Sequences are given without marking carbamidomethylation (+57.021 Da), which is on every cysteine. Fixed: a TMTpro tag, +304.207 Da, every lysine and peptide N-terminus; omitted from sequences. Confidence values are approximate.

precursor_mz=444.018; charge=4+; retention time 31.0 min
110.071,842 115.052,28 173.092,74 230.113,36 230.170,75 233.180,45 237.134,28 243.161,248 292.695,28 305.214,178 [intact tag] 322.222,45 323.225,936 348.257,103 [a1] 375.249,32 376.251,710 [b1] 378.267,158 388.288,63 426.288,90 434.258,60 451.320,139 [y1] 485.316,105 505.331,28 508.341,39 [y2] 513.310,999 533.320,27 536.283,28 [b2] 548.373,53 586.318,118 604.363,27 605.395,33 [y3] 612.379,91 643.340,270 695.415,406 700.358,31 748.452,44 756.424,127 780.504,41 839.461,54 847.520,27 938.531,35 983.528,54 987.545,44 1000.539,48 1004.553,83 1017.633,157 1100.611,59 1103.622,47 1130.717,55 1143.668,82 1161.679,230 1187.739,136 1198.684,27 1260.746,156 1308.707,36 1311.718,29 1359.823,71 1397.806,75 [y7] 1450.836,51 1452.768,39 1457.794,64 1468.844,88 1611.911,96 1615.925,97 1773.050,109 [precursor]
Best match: ACAEKPGK (90%)
Formula: C59[13C]21H136N14[15N]6O21S; Cleavages seen: 5 of 7; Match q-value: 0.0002; Precursor neutral mass: 1772.043 Da

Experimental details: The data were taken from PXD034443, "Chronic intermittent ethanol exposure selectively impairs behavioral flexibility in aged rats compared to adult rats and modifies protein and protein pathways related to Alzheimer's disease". Biological source: Rattus norvegicus. The sample: material: hippocampus; time: aged (70 weeks old at start); tmt mix: ethanol gavage and water gavage rats; fraction: 10. Proteins were subjected to digestion with trypsin. Acquired on Q Exactive HF.